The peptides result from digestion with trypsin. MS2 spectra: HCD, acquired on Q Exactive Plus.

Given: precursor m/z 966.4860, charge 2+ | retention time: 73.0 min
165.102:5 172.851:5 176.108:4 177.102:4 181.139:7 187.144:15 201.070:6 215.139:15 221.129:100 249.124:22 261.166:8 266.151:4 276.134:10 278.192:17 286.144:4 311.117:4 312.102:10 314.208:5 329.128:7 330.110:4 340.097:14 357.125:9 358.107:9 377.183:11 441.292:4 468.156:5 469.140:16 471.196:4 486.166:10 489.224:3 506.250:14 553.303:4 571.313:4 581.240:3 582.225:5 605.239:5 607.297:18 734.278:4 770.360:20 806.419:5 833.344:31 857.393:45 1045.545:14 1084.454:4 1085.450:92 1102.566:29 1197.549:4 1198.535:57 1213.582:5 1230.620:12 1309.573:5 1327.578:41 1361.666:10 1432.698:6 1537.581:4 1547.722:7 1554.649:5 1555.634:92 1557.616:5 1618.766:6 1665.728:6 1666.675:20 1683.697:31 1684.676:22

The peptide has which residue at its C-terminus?
Arginine [R].

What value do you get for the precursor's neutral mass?
It is 1930.957 Da, since (m/z − 1.00728) × 2 gives that value.

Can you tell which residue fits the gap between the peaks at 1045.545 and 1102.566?
A residue mass of 57.021, that of glycine (G), matches the observed gap of 57.021.

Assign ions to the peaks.
181.139: y1
441.292: y3
806.419: y6
1045.545: y9
1102.566: y10
1230.620: y11
1361.666: y12
1432.698: y13
1547.722: y14
1618.766: y15
215.139: b2
314.208: b3
571.313: b6
607.297: y11-NH3(2+)
553.303: b6-H2O
187.144: a2

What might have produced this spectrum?
TIVADAMQGPAAYSDLFR[Label:13C(6)]
Confidence: 0.99

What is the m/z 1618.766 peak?
At m/z 1618.766 the ion is y15, which denotes the last 15 residues (ADAMQGPAAYSDLFR), charge 1+.